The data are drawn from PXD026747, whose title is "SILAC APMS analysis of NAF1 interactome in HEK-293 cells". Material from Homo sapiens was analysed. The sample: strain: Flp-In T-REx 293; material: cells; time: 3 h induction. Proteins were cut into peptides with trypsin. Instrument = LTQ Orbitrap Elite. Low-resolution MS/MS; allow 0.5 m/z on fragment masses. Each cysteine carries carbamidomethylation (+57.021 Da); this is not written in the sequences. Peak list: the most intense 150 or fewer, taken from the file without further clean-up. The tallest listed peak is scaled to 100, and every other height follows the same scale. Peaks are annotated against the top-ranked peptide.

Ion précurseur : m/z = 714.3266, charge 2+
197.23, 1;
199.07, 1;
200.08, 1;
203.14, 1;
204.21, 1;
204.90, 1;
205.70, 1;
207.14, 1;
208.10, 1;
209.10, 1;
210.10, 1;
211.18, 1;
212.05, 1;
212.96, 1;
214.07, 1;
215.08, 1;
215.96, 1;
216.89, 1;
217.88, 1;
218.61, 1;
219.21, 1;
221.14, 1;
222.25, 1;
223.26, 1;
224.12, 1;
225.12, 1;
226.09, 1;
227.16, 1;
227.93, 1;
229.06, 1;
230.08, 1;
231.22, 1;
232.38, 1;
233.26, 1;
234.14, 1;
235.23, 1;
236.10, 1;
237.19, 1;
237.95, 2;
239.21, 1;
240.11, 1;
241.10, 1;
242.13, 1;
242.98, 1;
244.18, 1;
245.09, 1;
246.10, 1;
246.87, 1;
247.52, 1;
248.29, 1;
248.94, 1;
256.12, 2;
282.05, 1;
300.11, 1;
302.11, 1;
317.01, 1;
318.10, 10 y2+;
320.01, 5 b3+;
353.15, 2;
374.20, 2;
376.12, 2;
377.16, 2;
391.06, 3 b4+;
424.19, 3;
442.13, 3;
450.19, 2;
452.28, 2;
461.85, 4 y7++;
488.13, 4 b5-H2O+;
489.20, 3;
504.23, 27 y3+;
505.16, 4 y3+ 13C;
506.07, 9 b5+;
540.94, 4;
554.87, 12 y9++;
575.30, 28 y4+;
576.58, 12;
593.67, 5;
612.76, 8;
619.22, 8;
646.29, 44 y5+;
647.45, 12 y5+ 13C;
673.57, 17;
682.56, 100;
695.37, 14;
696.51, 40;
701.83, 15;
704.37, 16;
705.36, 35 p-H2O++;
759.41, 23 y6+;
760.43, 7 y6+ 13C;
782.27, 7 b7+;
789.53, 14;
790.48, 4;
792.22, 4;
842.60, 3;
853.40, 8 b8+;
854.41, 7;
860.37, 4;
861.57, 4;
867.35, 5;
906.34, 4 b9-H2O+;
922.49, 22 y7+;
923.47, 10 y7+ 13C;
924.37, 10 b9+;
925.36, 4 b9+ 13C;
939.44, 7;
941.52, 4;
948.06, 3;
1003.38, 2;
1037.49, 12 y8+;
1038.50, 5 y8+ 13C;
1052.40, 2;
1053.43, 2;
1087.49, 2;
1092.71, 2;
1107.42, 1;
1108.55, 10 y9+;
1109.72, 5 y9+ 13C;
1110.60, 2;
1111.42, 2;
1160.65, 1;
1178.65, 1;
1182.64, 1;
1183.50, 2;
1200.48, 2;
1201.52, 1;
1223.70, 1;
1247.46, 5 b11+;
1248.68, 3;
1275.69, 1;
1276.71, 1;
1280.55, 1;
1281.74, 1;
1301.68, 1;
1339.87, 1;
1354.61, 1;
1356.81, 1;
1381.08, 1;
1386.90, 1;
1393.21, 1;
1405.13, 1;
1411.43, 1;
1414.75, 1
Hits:
1. M(ox)GDADYLAAWHR(+6), almost certain
PTMs: oxidation on M1 and a heavy SILAC label on R12
Molecular formula: C56[13C]6H88N18O19S
Monoisotopic mass: 1426.6395 Da
Explained intensity: 47%
Backbone bonds with an ion: 9 of 11
Protein match: Protein deacetylase HDAC6 (HDAC6, Q9UBN7)
Species: Homo sapiens
Precursor neutral mass: 1426.639 Da